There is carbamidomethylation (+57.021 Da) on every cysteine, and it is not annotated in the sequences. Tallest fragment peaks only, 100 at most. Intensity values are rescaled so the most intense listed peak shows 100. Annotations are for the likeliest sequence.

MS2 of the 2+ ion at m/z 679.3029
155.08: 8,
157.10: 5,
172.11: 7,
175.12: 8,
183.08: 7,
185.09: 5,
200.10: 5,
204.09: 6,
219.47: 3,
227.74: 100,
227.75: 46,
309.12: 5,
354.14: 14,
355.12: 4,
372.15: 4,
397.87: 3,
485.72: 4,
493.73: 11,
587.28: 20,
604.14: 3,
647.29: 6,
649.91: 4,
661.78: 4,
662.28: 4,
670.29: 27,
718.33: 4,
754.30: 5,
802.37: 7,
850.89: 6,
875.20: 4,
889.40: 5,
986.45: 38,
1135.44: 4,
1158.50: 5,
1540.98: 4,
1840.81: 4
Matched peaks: y1 at 175.12, y5 at 587.28, y7 at 802.37, y8 at 889.40, y9 at 986.45, y9²⁺ at 493.73, y11 at 1158.50, b2 at 200.10, b4 at 372.15, b2-NH3 at 183.08, b4-H2O at 354.14, b4-NH3 at 355.12, b8-NH3 at 754.30, a2 at 172.11, prec-H2O²⁺ at 670.29, PS-CO internal at 157.10, PS internal at 185.09
Putative IDs:
1) QAGDPSNTPAEDR, very high, 99%
Modifications: none
Theoretical neutral mass: 1356.5906 Da
Matched intensity: 44%
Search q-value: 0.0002
Neutral mass: 1356.591 Da
Stretches of unproven order: Q1-A2, G3-D4, N7-T8, P9-D12

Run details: Proteins were subjected to digestion with trypsin. Peptide fragmentation: HCD.